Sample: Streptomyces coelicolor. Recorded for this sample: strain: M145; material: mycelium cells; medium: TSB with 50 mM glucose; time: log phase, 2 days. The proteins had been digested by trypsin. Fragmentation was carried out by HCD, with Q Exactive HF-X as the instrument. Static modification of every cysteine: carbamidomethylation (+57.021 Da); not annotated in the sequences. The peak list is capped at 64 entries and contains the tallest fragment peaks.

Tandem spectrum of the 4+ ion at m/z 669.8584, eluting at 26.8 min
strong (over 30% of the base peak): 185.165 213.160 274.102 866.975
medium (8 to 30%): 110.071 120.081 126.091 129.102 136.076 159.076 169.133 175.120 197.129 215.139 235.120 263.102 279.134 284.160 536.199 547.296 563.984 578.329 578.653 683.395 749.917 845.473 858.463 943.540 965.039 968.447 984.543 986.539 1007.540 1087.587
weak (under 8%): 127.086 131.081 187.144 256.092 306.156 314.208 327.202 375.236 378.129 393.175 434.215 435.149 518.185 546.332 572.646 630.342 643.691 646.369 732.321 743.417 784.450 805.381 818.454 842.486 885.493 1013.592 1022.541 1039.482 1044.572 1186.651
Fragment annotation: 175.120 [y1], 375.236 [y3], 546.332 [y4], 683.395 [y5], 784.450 [y6], 885.493 [y7], 986.539 [y8], 1087.587 [y9], 1186.651 [y10], 749.917 [y13(2+)], 818.454 [y14(2+)], 866.975 [y15(2+)], 578.329 [y15(3+)], 965.039 [y17(2+)], 643.691 [y17(3+)], 1022.541 [y18(2+)], 213.160 [b2], 314.208 [b3], 858.463 [y15-NH3(2+)], 185.165 [a2], 131.081 [internal TG-CO], 159.076 [internal TG], 169.133 [internal PV-CO], 187.144 [internal LT-CO], 197.129 [internal PV], 215.139 [internal LT], 235.120 [internal PH], 256.092 [internal TGD-H2O], 263.102 [internal DF], 274.102 [internal TGD], 306.156 [internal PHA], 378.129 [internal DFD], 434.215 [internal PHAQ], 435.149 [internal GDFD], 547.296 [internal PHAQI], 646.369 [internal PHAQIV], 110.071 [imm H], 120.081 [imm F]
Best match: VLTGDFDPVPHAQIVTTTTHK[Carbamyl]SLR (fairly confident)
Backbone bonds with an ion: 16 of 23 | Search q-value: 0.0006 | Protein: Serine hydroxymethyltransferase (glyA, Q9KZA9) | Protein's organism: Streptomyces coelicolor | Precursor neutral mass: 2675.404 Da | Residues the ladder does not order: V1-L2, G4-F6, P8-V9, A12-I14, S22-L23